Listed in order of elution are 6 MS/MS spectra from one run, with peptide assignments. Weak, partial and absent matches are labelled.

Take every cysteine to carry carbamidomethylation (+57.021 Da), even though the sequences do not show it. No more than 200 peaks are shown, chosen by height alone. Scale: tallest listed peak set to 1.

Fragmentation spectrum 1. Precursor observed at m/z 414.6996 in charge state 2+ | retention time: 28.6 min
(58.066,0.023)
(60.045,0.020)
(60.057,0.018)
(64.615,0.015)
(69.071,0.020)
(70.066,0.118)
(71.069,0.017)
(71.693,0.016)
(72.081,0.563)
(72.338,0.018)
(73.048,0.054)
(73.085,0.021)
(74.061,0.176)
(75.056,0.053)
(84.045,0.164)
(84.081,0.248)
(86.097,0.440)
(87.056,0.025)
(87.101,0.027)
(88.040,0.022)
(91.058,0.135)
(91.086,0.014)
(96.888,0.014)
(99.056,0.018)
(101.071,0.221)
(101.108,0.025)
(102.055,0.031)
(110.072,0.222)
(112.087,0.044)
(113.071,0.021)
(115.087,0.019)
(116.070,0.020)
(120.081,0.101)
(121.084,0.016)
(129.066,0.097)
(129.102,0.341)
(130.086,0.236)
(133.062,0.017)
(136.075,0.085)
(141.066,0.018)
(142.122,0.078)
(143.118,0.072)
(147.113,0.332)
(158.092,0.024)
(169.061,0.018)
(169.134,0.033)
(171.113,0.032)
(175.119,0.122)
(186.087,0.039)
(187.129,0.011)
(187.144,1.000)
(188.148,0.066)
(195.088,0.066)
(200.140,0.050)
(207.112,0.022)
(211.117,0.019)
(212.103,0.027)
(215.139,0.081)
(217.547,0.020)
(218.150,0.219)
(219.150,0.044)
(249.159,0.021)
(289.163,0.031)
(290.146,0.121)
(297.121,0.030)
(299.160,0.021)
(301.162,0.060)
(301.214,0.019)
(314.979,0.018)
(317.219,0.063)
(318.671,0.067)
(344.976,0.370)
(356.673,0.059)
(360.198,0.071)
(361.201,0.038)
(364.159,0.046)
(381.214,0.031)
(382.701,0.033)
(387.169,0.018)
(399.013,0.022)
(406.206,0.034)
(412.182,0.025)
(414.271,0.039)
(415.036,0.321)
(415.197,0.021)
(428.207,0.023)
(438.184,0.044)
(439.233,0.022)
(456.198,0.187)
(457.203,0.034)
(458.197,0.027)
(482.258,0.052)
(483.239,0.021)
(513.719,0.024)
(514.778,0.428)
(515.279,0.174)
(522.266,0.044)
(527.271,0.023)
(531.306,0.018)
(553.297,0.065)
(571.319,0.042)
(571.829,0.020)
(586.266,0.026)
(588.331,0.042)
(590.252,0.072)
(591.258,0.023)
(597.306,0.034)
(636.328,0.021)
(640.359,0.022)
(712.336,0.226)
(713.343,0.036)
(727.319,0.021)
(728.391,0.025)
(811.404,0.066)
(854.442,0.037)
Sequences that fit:
  GAM[+15.9949]ATSFK, 75%
Marked peaks: 147.11 is y1+ | 381.21 is y3+ | 482.26 is y4+ | 553.30 is y5+ | 129.07 is b2+ | 129.10 is y1-H2O+ | 130.09 is y1-NH3+ | 212.10 is b3-CH4SO+ | 101.07 is a2+ | 382.70 is prec-CH4SO++ | 60.05 is immonium S | 74.06 is immonium T | 84.08 is immonium K-NH3 | 101.11 is immonium K | 120.08 is immonium F | 121.08 is immonium F 13C

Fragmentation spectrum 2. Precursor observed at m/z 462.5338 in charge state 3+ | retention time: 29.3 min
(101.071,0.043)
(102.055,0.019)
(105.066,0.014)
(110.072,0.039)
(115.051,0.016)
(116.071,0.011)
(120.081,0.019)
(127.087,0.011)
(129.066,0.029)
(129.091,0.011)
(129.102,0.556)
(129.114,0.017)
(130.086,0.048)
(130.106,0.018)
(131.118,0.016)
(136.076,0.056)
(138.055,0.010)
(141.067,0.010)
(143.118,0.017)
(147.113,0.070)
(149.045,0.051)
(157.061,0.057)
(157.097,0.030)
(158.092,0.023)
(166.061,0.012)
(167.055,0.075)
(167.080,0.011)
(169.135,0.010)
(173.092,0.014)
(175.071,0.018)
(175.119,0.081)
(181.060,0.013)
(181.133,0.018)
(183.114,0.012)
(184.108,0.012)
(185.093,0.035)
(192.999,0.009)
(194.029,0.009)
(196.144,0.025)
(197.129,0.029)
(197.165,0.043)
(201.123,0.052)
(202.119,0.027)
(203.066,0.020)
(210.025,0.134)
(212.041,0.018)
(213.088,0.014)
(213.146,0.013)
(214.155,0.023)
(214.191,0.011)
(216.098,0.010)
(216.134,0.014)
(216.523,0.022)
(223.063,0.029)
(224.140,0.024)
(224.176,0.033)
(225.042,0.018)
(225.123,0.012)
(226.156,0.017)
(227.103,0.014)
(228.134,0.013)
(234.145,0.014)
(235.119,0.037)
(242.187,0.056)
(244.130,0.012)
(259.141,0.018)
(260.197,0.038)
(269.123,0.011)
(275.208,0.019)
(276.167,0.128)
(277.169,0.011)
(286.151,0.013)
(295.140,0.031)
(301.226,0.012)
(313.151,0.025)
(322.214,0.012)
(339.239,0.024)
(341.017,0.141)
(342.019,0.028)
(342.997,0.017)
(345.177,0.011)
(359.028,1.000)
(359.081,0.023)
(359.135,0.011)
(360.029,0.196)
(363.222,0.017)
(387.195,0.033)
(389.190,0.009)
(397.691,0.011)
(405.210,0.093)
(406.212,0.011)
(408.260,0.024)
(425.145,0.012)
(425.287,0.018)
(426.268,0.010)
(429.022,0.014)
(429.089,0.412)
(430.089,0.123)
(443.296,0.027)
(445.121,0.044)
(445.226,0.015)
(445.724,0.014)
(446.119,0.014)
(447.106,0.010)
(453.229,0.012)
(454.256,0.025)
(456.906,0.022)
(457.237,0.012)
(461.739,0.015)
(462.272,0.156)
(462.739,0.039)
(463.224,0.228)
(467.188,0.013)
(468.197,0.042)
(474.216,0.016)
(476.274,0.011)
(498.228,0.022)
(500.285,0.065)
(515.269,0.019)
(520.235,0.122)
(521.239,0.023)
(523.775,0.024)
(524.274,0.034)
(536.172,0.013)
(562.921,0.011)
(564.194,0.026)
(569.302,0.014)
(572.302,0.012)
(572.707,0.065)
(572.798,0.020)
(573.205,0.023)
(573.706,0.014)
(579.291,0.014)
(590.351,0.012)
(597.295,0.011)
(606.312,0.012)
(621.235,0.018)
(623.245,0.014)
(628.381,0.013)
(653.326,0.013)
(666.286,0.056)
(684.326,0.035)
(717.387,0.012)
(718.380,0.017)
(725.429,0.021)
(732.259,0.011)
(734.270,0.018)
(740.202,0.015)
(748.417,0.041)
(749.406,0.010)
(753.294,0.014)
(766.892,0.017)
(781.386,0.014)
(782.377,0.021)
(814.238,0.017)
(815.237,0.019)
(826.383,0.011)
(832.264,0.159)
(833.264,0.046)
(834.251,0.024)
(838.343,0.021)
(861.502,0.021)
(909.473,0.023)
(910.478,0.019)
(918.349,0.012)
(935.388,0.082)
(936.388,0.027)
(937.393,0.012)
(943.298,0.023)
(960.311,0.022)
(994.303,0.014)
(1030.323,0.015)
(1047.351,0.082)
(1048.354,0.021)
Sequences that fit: none found

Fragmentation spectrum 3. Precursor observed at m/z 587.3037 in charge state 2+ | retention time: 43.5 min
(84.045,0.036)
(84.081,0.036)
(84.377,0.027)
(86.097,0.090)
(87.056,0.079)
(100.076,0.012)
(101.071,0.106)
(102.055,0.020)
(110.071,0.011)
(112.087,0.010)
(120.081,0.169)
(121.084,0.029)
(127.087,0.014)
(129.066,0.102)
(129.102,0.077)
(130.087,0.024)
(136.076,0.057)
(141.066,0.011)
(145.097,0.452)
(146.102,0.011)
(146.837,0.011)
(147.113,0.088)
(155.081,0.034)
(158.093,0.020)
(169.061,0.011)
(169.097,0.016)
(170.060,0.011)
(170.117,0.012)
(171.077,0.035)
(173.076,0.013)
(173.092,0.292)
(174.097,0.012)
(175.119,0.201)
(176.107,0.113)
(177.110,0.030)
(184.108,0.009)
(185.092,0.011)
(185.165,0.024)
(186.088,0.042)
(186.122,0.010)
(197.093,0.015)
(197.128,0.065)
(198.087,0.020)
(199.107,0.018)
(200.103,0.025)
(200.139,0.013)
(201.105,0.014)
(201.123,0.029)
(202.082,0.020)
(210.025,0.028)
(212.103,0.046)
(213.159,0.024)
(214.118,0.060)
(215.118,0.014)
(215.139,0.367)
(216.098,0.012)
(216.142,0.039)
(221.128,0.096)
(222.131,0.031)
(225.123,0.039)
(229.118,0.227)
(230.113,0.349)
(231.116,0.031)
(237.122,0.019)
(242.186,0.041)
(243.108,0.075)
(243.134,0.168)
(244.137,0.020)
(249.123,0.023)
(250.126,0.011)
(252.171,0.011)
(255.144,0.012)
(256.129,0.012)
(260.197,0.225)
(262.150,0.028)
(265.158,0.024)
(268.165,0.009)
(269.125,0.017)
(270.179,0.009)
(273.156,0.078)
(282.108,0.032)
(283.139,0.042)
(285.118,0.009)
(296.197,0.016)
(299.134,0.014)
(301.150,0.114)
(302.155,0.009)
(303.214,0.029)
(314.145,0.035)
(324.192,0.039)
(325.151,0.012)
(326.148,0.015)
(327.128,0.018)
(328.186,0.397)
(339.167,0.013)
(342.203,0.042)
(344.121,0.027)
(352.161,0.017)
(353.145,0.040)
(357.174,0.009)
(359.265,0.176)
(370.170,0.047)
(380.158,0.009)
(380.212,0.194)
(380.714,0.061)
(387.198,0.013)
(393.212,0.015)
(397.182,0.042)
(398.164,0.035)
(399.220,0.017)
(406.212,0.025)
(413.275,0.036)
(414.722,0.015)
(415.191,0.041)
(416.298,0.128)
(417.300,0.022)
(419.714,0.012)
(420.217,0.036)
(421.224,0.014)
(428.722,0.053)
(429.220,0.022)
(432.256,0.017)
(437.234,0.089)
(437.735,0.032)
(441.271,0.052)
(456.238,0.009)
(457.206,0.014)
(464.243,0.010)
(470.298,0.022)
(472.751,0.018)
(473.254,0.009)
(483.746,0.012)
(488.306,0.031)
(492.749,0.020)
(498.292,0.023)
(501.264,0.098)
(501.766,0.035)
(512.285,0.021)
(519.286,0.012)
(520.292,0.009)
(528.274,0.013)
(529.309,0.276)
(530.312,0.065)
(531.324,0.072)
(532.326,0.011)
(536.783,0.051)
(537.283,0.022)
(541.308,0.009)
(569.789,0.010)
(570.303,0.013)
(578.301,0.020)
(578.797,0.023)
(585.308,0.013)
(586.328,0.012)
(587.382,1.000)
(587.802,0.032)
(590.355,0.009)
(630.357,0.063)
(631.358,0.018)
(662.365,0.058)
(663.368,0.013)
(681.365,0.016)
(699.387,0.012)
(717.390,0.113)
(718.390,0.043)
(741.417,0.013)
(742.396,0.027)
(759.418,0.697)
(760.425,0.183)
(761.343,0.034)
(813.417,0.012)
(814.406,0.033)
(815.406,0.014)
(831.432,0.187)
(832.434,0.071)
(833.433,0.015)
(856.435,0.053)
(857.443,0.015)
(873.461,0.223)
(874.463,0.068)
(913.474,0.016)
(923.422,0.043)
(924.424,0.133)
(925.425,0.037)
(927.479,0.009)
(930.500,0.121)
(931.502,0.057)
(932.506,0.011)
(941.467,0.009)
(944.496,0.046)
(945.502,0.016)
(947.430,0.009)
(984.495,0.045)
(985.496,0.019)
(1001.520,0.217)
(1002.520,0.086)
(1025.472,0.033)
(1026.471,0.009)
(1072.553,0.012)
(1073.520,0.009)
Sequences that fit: unassigned

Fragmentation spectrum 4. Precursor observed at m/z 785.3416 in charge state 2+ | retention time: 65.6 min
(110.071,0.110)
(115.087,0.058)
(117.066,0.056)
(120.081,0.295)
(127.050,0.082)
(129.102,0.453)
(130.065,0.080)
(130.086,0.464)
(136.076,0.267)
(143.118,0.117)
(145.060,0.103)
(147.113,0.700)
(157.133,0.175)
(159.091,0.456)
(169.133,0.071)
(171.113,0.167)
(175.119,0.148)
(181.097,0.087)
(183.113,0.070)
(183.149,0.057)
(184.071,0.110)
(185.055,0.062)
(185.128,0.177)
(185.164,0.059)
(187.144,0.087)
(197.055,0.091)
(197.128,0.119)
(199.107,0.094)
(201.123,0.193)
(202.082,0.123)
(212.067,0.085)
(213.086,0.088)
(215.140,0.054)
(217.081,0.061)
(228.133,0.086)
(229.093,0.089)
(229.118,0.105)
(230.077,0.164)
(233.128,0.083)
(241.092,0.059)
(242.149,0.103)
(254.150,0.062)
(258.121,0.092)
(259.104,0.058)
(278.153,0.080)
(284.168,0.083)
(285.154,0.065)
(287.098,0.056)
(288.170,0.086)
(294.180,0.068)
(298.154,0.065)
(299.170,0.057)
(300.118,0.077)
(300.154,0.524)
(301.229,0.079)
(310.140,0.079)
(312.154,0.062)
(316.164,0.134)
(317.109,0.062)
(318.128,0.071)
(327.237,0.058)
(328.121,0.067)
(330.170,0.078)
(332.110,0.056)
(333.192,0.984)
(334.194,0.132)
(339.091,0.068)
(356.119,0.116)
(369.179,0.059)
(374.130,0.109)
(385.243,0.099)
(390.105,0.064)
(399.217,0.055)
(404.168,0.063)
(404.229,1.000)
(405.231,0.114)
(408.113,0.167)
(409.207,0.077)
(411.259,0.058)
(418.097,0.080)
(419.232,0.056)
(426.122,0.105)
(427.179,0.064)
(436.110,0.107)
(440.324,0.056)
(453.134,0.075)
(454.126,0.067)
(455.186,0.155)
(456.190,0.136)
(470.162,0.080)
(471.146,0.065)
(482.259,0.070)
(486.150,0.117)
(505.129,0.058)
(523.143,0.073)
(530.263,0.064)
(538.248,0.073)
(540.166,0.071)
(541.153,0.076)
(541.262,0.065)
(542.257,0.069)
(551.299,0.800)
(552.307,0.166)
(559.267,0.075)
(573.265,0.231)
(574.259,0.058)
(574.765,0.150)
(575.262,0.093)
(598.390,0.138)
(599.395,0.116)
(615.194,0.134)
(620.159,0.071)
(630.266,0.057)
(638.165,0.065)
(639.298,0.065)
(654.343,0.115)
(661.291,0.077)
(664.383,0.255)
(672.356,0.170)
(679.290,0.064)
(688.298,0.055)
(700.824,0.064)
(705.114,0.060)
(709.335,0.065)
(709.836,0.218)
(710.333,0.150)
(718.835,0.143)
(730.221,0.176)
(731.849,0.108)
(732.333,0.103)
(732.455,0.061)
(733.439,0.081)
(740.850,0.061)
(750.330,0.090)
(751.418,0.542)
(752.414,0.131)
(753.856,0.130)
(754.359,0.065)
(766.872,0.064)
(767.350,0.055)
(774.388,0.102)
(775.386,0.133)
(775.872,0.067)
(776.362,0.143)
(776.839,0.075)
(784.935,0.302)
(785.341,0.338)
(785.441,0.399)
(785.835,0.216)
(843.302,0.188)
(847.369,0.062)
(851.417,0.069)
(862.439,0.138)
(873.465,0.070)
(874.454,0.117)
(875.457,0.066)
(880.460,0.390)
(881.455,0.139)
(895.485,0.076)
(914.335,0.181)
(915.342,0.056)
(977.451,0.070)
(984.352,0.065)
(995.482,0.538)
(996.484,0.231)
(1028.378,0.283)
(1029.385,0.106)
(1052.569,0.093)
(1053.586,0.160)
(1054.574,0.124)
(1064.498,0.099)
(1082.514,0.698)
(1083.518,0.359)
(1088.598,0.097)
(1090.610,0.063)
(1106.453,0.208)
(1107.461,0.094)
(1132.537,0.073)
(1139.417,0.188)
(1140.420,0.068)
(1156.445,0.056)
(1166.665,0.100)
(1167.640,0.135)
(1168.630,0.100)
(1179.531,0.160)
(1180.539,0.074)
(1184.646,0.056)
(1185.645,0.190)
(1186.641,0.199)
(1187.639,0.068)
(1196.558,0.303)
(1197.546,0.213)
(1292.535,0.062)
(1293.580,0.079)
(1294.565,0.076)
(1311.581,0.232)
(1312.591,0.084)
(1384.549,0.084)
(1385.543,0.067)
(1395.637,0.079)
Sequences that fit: unidentified
A peptide near this m/z would explain some peaks: KVVISAPAGNDLPTIVYNVNHK (3+), giving 147.11 is y1+ | 327.24 is b3+ | 440.32 is b4+ | 598.39 is b6+ | 774.39 is y6+ | 1052.57 is b11+ | 1184.65 is y10+

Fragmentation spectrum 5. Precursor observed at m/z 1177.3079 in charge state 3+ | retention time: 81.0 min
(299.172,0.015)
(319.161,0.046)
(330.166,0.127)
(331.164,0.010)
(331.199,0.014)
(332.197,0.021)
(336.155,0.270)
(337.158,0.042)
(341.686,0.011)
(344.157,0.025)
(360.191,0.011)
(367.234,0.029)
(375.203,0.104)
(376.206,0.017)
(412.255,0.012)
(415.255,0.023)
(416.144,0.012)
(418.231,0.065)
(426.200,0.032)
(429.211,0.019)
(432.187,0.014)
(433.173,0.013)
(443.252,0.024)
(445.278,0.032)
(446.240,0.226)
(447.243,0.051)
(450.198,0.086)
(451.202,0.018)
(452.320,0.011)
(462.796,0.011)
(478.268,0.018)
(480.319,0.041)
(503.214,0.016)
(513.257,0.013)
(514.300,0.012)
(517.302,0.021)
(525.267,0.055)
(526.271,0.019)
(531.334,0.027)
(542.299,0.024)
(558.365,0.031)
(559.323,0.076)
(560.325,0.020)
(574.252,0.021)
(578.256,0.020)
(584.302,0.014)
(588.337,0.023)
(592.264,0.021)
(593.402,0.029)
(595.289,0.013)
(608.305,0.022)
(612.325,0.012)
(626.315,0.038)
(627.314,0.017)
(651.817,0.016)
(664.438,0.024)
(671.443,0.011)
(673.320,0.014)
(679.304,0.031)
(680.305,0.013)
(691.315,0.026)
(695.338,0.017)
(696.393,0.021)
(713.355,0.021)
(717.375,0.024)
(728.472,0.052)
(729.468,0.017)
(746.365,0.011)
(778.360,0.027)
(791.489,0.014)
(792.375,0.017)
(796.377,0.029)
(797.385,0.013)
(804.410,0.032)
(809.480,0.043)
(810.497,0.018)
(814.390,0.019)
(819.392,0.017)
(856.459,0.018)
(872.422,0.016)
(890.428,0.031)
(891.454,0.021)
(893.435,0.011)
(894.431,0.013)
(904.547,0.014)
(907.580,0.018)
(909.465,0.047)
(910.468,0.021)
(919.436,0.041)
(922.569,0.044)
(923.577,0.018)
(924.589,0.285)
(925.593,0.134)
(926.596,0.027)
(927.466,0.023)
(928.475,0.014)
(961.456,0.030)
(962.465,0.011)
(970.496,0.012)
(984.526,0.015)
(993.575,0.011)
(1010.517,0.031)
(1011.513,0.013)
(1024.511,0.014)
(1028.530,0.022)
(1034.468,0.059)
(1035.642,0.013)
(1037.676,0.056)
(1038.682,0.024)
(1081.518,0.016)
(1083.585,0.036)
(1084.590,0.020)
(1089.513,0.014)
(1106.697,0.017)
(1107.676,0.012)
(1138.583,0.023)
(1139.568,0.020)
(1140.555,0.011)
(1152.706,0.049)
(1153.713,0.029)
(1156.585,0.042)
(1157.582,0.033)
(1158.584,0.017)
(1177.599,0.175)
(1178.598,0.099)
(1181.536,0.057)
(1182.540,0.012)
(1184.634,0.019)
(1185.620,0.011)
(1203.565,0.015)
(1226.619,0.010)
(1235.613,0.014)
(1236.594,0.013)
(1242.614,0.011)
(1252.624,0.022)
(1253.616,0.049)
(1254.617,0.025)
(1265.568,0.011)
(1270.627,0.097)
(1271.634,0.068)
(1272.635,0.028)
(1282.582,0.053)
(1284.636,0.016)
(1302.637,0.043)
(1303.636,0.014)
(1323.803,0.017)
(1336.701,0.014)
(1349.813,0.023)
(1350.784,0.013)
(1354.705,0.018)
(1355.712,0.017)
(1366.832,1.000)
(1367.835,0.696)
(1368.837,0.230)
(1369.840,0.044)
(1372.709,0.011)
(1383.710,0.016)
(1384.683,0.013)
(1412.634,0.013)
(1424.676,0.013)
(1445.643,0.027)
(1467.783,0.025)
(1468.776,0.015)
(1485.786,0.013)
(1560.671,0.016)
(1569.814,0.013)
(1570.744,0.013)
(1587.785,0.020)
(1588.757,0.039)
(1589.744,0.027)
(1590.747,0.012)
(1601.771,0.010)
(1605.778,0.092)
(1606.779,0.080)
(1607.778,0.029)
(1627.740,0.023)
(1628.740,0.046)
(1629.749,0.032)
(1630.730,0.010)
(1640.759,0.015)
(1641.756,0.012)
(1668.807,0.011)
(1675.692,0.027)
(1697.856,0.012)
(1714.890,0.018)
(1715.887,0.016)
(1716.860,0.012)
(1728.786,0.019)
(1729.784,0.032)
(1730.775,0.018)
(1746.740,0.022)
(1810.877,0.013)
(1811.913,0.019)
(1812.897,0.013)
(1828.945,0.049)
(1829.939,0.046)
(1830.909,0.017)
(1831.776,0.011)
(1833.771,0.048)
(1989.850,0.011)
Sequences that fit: not identified

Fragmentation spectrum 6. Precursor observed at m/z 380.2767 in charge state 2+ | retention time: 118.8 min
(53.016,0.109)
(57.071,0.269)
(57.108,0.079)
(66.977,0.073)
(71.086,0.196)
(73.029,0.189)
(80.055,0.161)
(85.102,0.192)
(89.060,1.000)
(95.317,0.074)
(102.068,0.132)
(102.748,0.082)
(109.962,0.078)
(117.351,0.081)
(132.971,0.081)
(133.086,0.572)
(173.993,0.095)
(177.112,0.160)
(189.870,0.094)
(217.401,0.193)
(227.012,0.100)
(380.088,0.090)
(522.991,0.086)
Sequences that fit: unassigned

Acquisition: The sample under study is from Segatella baroniae B14. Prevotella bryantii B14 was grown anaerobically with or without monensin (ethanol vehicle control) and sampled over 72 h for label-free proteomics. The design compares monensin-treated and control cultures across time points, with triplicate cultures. Conditions of this sample: strain: B14; material: cells; medium: M2-B. Protein digestion was performed with trypsin. These are HCD spectra acquired on Q Exactive HF.